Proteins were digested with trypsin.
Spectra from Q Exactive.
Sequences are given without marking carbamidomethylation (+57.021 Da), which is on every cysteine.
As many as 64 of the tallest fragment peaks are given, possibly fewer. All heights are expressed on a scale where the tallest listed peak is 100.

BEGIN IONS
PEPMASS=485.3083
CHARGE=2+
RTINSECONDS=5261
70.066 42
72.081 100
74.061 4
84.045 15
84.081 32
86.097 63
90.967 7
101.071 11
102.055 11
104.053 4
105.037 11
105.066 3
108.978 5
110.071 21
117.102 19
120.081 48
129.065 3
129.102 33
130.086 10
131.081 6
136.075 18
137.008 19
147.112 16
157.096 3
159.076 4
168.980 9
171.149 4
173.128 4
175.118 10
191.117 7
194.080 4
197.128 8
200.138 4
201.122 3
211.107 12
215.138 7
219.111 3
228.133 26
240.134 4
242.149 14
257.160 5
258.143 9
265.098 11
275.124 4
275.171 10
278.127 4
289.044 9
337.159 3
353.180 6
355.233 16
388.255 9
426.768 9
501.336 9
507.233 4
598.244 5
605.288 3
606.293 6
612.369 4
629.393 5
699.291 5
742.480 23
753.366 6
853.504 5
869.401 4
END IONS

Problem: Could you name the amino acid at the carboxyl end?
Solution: K, lysine.

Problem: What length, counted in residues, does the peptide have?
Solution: It contains 8 residues.

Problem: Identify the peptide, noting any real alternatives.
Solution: VQLQLLQK, confident, 99%

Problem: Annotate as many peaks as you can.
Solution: 147.112 y1, 275.171 y2, 388.255 y3, 501.336 y4, 629.393 y5, 742.480 y6, 228.133 b2, 129.102 y1-H2O, 130.086 y1-NH3, 257.160 y2-H2O, 258.143 y2-NH3, 612.369 y5-NH3, 853.504 y7-NH3, 211.107 b2-NH3, 200.138 a2, 355.233 internal LQL, 72.081 imm. V, 84.045 imm. Q-NH3, 84.081 imm. K-NH3, 86.097 imm. L/I, 101.071 imm. Q

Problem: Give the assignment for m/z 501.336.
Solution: At m/z 501.336: y4, corresponding to the last 4 residues (LLQK), charge 1+.

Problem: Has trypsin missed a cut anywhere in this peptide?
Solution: No missed cleavages.

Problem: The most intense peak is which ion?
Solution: m/z 72.081 is imm. V: the immonium ion of valine.